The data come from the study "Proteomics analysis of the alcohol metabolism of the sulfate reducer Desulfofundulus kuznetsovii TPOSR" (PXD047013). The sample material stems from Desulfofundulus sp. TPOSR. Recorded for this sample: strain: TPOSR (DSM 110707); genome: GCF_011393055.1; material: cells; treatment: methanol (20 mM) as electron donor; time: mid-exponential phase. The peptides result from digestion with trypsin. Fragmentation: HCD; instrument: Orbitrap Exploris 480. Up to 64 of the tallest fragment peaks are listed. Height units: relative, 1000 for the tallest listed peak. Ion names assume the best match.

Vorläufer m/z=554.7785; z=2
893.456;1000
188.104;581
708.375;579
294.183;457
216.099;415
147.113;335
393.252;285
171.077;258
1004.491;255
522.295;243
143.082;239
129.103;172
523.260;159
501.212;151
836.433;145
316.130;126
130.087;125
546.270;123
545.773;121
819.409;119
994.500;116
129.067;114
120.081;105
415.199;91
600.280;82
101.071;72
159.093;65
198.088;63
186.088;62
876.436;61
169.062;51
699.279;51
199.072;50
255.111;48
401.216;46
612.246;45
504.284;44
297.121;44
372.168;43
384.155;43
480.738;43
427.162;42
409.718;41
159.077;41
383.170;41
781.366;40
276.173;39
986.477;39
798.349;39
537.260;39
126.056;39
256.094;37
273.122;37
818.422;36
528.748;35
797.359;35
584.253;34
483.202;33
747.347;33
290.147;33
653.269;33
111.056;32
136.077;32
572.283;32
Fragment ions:
147.113,y1 +K
294.183,y2 +F
393.252,y3 +V
522.295,y4 +E
708.375,y5 +W
836.433,y6 +Q
893.456,y7 +G
994.500,y8 +T
216.099,b2 +NT
273.122,b3 +G
129.103,y1-H2O
130.087,y1-NH3
276.173,y2-H2O
504.284,y4-H2O
818.422,y6-H2O
819.409,y6-NH3
409.718,y6-H2O²⁺
876.436,y7-NH3
198.088,b2-H2O
199.072,b2-NH3
255.111,b3-H2O
256.094,b3-NH3
383.170,b4-H2O
384.155,b4-NH3
699.279,b6-NH3
797.359,b7-H2O
798.349,b7-NH3
188.104,a2
545.773,precursor-H2O²⁺
159.077,int TG
186.088,int GQ
316.130,int WE
372.168,int GQW
415.199,int WEV
501.212,int GQWE
101.071,Imm-Q
120.081,Imm-F
159.093,Imm-W
546.270,precursor-H2O²⁺ 13C
Putative IDs:
- NTGQWEVFK: 0.99
Modifications: none | Formula: C51H73N13O15 | Monoisotopic mass: 1107.5349 Da | Precursor mass error: +6.8 ppm | Explained intensity: 77% | Bond coverage: 8 of 8 | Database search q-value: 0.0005 | Protein match: Adenylylsulfate reductase subunit A (SAMN02745219_03058, A0A1M6L506) | Residues: 611-619 | Neutral mass: 1107.542 Da